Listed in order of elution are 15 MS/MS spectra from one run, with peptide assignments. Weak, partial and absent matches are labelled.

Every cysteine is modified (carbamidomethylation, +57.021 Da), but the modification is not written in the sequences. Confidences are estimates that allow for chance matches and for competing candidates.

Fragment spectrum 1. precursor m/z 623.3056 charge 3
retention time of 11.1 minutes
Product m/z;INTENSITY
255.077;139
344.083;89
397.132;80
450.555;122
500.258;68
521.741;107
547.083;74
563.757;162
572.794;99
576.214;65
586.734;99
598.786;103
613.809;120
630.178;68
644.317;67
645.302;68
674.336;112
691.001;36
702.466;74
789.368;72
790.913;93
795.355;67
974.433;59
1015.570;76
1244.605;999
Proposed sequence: not identified

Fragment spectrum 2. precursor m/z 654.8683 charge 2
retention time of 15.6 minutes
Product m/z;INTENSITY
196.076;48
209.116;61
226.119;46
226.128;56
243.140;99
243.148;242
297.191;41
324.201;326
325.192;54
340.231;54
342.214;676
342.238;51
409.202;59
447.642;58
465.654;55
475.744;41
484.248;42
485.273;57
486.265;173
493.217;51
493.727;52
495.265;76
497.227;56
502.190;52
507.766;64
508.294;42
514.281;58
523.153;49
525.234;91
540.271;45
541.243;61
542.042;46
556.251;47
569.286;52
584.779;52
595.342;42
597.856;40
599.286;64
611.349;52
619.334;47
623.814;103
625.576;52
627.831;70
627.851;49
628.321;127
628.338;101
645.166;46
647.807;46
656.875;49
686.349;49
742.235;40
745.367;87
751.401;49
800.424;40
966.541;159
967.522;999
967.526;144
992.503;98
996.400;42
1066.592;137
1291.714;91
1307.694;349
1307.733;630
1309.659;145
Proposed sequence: unassigned

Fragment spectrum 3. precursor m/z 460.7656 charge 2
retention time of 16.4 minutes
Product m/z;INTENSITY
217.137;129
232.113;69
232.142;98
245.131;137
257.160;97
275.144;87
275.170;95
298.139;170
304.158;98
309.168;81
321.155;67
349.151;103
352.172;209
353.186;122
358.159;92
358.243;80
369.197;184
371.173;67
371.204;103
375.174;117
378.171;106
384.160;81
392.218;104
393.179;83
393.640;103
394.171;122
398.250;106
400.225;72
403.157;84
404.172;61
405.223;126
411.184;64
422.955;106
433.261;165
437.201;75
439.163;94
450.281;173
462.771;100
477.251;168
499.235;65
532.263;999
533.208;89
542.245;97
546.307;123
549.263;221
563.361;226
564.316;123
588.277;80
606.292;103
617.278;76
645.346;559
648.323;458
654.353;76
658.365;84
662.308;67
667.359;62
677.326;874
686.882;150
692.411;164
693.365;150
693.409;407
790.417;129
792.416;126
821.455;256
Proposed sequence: VEEIFRK
Confidence in the match: leaning, 70%
Alternatives: another sequence or form (doubtful, 30%)
Assignments: {"b3": 358.159, "y3-NH3": 433.261, "y3": 450.281, "y4": 563.361, "y5": 692.411, "y6": 821.455}
Likely co-fragmented peptide: GAFIYHGR, 2+, precursor 460.74. Ions: y3 369.197, y4 532.263, y5 645.346, y6 792.416

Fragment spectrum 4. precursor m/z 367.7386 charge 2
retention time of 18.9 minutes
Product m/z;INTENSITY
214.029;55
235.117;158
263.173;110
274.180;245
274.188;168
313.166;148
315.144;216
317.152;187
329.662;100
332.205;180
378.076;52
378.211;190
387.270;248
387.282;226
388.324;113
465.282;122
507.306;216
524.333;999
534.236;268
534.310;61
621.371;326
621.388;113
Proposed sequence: no confident match

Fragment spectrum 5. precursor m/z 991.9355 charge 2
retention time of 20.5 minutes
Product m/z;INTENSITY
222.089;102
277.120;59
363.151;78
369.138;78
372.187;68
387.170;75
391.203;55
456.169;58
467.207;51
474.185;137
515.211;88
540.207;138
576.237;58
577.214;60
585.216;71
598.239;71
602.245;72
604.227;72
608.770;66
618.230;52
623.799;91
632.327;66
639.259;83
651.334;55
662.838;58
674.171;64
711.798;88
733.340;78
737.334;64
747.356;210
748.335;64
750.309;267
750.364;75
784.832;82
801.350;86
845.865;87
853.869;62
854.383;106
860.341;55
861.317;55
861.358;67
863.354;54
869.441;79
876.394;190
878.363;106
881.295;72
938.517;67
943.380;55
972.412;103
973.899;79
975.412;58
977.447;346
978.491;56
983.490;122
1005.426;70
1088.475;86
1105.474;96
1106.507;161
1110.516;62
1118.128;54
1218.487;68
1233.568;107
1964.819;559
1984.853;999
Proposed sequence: no peptide assigned
Part of the spectrum fits: FQSEEQQQTEDELQDK, 2+, precursor 991.43. Ions: y5 632.327, y6 747.356, y7 876.394, y8 977.447, b8 1005.426, y10 1233.568

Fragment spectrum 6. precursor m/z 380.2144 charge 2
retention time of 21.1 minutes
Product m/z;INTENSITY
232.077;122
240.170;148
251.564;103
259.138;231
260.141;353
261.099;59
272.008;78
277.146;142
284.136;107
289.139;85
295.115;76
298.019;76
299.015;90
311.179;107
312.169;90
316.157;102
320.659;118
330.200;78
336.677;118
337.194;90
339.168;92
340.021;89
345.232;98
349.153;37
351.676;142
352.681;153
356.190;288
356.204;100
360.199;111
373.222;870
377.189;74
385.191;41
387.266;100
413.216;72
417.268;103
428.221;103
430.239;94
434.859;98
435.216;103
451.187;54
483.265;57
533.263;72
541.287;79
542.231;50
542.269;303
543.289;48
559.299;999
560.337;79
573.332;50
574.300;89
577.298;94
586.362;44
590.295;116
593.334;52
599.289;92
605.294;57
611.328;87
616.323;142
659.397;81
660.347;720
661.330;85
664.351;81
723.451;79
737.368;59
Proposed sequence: not identified

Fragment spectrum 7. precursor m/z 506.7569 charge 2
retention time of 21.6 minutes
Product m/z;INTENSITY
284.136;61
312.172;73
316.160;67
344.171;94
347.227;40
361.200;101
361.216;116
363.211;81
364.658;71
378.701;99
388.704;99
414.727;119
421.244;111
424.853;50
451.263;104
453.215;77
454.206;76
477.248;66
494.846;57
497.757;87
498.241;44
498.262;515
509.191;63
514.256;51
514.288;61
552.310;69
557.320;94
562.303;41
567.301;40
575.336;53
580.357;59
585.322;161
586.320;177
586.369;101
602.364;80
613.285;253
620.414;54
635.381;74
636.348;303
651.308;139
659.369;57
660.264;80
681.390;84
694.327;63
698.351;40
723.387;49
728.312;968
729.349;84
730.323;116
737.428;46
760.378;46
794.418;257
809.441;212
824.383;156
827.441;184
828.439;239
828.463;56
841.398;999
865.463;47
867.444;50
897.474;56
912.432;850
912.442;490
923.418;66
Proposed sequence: unassigned
Part of the spectrum fits: VAIDDHWR, 2+, precursor 506.25. Ions: y2 361.200, y4 613.285, b6 651.308, y5 728.312, y6 841.398, y7 912.432

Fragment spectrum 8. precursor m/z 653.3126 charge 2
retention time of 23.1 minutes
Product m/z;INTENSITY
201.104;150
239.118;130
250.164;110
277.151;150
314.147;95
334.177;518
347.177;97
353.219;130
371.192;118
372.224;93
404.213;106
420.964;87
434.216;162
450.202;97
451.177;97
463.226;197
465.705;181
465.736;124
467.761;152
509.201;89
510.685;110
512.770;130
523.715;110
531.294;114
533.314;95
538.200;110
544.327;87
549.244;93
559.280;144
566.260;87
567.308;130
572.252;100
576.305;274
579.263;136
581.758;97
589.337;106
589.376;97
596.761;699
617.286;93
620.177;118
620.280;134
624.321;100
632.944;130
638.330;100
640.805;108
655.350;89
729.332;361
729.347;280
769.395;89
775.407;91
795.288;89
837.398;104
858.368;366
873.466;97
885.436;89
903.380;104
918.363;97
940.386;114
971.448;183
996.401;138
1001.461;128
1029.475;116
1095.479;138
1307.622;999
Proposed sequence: LPVNGSGDEFDR
Confidence in the match: leaning, 65%
Alternatives: IYGIEPGNDGNR picked at isotope +1 (doubtful, 10%); another sequence or form (doubtful, 25%)
Different peptides fit this precursor.
Assignments (first sequence): {"y4": 566.260, "y11^2": 596.761, "y9": 996.401, "y10": 1095.479}

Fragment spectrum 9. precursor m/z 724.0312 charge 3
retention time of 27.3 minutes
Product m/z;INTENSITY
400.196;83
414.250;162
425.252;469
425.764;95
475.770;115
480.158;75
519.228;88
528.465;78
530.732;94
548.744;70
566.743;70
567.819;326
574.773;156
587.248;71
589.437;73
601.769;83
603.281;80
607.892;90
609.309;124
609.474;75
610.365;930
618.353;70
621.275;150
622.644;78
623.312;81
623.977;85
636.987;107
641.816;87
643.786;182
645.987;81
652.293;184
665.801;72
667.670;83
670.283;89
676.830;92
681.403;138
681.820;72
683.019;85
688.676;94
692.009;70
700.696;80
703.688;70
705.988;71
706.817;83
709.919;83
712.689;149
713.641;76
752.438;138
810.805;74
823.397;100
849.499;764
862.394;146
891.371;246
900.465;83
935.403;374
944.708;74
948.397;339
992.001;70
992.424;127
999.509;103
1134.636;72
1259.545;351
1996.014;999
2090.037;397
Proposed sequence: unidentified

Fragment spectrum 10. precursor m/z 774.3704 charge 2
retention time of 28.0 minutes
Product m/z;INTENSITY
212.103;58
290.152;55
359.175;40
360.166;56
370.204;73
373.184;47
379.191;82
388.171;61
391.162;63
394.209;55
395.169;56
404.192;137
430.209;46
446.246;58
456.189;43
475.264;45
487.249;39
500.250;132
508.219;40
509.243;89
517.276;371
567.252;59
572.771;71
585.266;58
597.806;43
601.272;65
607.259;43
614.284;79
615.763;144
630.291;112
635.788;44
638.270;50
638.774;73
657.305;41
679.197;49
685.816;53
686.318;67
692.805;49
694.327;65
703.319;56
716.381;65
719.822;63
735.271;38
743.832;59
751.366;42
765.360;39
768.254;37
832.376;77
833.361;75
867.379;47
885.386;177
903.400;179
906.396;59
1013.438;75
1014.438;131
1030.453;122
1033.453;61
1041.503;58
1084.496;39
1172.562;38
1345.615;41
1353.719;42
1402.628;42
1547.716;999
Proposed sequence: no reliable match

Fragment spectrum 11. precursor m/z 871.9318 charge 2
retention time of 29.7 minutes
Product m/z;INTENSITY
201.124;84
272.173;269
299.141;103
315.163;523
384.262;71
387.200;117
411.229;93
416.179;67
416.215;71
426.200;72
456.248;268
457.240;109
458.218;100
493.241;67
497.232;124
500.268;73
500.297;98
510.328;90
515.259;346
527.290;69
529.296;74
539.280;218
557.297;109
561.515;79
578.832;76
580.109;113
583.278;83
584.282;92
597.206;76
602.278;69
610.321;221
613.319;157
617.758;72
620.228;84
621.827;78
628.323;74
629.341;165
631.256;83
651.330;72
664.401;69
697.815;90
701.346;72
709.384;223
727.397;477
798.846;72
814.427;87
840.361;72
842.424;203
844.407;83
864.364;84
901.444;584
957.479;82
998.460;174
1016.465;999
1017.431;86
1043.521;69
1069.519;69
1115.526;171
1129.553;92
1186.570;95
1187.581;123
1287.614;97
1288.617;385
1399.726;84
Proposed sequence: none found

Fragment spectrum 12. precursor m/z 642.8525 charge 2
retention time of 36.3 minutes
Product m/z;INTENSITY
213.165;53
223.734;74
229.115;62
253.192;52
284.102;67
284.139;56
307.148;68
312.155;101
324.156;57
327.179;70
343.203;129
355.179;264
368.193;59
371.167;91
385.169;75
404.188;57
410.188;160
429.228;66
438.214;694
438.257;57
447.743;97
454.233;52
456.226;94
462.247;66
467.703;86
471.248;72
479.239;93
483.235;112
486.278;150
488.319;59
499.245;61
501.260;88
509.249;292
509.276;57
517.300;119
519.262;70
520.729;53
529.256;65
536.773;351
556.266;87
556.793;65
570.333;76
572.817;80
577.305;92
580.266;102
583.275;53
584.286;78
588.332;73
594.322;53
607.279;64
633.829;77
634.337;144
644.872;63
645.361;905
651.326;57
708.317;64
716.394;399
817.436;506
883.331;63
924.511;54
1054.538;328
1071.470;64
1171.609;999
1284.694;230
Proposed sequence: none found

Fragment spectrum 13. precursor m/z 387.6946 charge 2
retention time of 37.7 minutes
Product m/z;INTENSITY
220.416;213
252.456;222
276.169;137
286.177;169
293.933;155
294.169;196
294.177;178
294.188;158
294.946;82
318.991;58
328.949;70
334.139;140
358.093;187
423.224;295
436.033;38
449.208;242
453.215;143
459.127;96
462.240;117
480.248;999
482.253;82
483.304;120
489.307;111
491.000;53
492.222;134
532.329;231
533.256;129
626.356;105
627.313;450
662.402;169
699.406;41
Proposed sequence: no confident match

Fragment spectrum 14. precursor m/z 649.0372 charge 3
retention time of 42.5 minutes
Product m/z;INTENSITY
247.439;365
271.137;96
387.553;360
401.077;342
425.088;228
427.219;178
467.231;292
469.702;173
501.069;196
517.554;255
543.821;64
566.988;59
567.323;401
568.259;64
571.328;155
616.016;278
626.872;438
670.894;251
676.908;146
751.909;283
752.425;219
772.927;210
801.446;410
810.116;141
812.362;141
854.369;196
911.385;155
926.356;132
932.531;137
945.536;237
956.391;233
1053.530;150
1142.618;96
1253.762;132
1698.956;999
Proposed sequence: VFPVYSPIVEGVEVVRR
Confidence in the match: fairly confident, 90%
Theoretical neutral mass: 1944.0833 Da; Matched intensity: 30%
Assignments: {"y15^3": 566.988, "y16^3": 616.016, "y11^2": 626.872, "y13^2": 751.909, "y14^2": 801.446, "y15": 1698.956}

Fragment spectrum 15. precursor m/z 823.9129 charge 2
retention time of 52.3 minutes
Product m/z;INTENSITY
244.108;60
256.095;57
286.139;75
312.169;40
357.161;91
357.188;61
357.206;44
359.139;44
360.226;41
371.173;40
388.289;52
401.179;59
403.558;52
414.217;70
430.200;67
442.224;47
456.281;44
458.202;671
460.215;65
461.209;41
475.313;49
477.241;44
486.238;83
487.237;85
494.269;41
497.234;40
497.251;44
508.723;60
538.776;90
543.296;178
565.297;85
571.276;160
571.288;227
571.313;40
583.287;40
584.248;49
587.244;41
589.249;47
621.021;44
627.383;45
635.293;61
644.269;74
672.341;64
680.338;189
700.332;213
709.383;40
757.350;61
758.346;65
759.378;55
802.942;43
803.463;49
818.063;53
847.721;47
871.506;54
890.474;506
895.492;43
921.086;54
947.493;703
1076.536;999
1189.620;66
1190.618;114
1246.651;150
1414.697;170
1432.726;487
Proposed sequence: unknown

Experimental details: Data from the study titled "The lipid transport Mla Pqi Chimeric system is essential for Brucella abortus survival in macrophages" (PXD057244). Origin (species): Brucella abortus. The study characterises Mpc, a lipid transport complex with homology to the Mla and Pqi systems, in Brucella abortus, looking at its roles in envelope stress tolerance, macrophage survival and outer membrane vesicle lipid composition. This proteomics dataset is a Strep-tag pull-down of MpcA from a strain carrying chromosomal MpcA-StrepTag, used to identify its interaction partners. Sample details: material: cell lysate; extract: Strep-tag affinity pull-down of MpcA (MagStrep XT beads). Protease for the digest: trypsin. Measured on timsTOF Pro.